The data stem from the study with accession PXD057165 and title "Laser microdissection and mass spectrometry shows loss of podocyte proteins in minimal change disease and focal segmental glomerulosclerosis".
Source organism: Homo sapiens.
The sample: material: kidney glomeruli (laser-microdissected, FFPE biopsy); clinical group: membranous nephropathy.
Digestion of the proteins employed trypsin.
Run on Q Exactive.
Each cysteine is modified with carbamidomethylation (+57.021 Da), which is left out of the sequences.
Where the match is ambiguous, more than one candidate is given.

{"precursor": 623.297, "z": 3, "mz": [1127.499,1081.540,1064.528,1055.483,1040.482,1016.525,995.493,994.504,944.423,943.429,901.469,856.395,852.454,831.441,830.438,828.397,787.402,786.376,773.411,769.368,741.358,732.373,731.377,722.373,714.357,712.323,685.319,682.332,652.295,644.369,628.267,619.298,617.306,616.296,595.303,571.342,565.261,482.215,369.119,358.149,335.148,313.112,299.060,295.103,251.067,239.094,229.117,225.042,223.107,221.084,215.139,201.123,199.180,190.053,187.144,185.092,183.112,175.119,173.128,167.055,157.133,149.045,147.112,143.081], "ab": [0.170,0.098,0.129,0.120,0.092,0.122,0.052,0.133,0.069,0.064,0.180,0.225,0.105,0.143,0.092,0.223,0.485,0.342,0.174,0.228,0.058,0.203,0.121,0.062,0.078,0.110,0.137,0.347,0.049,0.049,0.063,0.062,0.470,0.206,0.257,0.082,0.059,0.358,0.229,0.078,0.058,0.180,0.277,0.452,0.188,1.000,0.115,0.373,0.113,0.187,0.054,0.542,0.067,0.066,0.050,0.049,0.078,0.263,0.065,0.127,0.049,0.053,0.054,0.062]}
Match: AAQGYHISPSSSSLFCR (confidence 0.99)
PTMs: only the fixed ones
Formula: C80H122N24O26S
Calculated monoisotopic mass: 1866.8683 Da
Matched intensity: 24%
Protein match: Laminin subunit alpha-5 (LAMA5, O15230)
Measured neutral mass: 1866.869 Da
Fragment ions:
mz,ion
143.08,b2
175.12,y1
335.15,y2
358.15,int GYH
482.22,y3
595.30,y4
682.33,y5
685.32,b14-NH3++
741.36,b7
769.37,y6
828.40,b8
856.40,y7
943.43,y8
1040.48,y9
1127.50,y10